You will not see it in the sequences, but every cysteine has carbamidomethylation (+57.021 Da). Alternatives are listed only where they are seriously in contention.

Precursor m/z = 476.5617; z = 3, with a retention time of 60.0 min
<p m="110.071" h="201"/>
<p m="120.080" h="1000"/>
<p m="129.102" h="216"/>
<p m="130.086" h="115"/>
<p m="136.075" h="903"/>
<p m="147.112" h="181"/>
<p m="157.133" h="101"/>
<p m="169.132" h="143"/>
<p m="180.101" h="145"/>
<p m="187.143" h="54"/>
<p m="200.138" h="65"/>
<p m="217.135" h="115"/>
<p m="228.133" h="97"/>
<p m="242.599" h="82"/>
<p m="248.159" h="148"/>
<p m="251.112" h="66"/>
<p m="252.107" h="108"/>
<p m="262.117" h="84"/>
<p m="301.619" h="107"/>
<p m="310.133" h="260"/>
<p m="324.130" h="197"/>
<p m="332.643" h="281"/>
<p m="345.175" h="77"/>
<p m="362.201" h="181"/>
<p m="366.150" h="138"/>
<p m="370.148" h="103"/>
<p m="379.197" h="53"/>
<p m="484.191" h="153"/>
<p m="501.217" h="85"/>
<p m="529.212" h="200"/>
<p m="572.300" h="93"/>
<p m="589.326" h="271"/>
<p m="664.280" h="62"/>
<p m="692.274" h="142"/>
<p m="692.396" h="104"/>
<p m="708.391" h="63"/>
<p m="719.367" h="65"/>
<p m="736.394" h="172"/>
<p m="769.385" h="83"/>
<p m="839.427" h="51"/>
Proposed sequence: GGHNYYFNLNTK
Posterior probability: 99%
Modifications: none; Calculated mass: 1426.6630 Da; Precursor error: +0.2 ppm; Explained intensity: 68%; Bond coverage: 8 of 11; Organism: Sparus aurata; Stretches of unproven order: G1-H3, N8-L9
Marked peaks: {"110.071": "immonium H", "120.080": "immonium F", "129.102": "y1-18", "130.086": "y1-17", "136.075": "immonium Y", "147.112": "y1", "200.138": "NL-28 internal", "228.133": "NL internal", "248.159": "y2", "252.107": "b3", "262.117": "FN internal", "345.175": "y3-17", "362.201": "y3", "366.150": "b4", "501.217": "a5", "529.212": "b5", "572.300": "y5-17", "589.326": "y5", "664.280": "a6", "692.274": "b6", "719.367": "y6-17", "736.394": "y6"}

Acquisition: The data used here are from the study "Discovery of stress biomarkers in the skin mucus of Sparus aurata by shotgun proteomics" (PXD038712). Material from Sparus aurata was analysed. Experimental condition: material: skin mucus; treatment: hypoxia. Proteins were proteolysed with trypsin. The instrument was Q Exactive.